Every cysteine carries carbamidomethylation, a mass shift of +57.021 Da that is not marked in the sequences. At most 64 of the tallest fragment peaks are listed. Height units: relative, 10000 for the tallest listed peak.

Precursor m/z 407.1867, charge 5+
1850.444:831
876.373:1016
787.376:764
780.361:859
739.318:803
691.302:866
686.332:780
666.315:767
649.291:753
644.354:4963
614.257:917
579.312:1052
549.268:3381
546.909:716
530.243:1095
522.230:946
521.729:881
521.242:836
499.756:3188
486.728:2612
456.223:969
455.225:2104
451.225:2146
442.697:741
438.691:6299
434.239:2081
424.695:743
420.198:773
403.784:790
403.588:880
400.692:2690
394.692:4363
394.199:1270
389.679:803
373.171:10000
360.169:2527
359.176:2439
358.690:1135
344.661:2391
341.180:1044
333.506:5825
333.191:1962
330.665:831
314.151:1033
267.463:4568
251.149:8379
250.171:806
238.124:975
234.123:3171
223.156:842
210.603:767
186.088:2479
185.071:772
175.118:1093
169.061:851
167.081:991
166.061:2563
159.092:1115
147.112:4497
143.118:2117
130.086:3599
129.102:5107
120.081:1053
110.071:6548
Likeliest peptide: GQHEVHGMPSANTHN[Deamidated]TWK
Certainty: near certain
Formula: C86H126N28O28S | Cleavages seen: 12 of 17 | Source protein: Stromal cell-derived factor 2-like protein 1 (SDF2L1, Q9HCN8) | Position in protein: 184-201 | Taxon: Homo sapiens
Matched peaks:
- 110.07: Imm-H
- 129.10: y1-H2O
- 130.09: y1-NH3
- 147.11: y1
- 159.09: Imm-W
- 169.06: b2-NH3
- 186.09: b2
- 333.19: y2
- 344.66: b6++
- 373.17: b7++
- 403.59: p-H2O^5
- 403.78: p-NH3^5
- 434.24: y3
- 438.69: b8++
- 442.70: y7-NH3++
- 486.73: y8++
- 521.24: y9-H2O++
- 521.73: b10-H2O++
- 522.23: b10-NH3++
- 530.24: y9++
- 549.27: y4
- 686.33: y5
- 787.38: y6
- 876.37: b8

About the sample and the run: The analysed material came from Homo sapiens. Enzyme: trypsin. Fragmentation technique: HCD.